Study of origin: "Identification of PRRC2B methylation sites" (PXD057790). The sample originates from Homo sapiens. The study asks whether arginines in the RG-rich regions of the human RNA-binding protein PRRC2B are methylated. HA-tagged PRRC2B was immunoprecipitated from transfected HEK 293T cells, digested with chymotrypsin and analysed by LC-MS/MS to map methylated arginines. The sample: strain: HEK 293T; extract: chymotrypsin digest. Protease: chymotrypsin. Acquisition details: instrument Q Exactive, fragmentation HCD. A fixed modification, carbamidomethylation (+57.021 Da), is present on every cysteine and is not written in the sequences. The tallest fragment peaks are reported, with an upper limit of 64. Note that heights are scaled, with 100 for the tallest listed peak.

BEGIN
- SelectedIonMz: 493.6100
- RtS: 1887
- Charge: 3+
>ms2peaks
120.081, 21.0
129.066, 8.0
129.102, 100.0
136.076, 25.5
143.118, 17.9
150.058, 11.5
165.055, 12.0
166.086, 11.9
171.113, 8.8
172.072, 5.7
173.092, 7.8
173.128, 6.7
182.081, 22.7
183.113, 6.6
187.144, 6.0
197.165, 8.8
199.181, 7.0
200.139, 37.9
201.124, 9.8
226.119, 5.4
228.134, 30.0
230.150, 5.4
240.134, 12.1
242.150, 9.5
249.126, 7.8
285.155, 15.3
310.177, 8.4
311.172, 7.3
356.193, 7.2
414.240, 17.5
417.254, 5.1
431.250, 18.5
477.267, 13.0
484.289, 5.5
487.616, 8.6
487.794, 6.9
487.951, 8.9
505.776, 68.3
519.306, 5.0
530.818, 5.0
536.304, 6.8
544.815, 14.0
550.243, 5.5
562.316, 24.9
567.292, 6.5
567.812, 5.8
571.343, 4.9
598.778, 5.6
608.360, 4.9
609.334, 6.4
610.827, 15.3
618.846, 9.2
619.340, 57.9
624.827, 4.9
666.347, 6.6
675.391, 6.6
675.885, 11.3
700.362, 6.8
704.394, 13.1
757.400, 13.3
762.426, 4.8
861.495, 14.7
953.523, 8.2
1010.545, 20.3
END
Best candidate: AGINIGPVHKKDVM (99%)
Elemental formula: C65H111N19O18S; Calculated mass: 1477.8075 Da; Share of listed intensity explained: 34%; Protein match: Eukaryotic translation initiation factor 5B (EIF5B, O60841); Organism: Homo sapiens; Specificity: one end was not made by the enzyme
Peaks accounted for:
- b2, 129.066
- y1, 150.058
- b3, 242.150
- y2, 249.126
- int(GIN), 285.155
- b4, 356.193
- y8(2+), 477.267
- y9(2+), 505.776
- y10(2+), 562.316
- y11-NH3(2+), 610.827
- y11(2+), 619.340
- y12(2+), 675.885
- y13(2+), 704.394
- y6, 757.400
- y8, 953.523
- y9, 1010.545